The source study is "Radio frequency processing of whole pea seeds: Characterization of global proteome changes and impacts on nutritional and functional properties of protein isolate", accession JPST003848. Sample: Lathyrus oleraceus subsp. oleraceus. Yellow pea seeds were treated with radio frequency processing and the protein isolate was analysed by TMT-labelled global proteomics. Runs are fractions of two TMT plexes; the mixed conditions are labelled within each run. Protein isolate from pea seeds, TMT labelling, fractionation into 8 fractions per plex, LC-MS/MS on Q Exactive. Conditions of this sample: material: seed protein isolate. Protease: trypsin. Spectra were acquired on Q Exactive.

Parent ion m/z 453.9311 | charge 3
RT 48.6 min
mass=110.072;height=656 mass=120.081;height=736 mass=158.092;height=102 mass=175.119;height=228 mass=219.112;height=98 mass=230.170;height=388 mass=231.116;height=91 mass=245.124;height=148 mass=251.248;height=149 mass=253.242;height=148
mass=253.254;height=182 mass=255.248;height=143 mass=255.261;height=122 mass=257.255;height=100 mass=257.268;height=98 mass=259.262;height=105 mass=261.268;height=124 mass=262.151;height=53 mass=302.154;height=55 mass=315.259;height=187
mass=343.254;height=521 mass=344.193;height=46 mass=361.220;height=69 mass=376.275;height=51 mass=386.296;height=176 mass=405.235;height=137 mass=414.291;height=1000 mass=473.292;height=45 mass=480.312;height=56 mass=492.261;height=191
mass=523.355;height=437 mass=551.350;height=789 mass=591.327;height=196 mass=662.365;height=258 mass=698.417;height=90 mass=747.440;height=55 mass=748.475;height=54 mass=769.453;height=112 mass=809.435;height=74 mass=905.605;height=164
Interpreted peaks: imm. H (110.072); imm. F (120.081); y(1)-NH3 (158.092); y(1) (175.119); int(FA) (219.112); tag ion (230.170); int(VM) (231.116); y(2)-NH3 (245.124); y(2) (262.151); int(AVM) (302.154); a(1) (315.259); b(1) (343.254); y(3)-NH3 (344.193); y(3) (361.220); a(2) (386.296); b(2) (414.291); y(4) (492.261); a(3) (523.355); b(3) (551.350); y(5) (591.327); y(6) (662.365); b(4) (698.417); b(5) (769.453); y(7) (809.435)
Proposed peptide: (tmt)-LAHFAVMVSR
Estimated confidence: very high, 99%
Not ruled out: none
Molecular formula: C59[13C]4H103N16[15N]O14S
Calculated mass: 1358.7696 Da
Backbone bonds with an ion: 9 of 9
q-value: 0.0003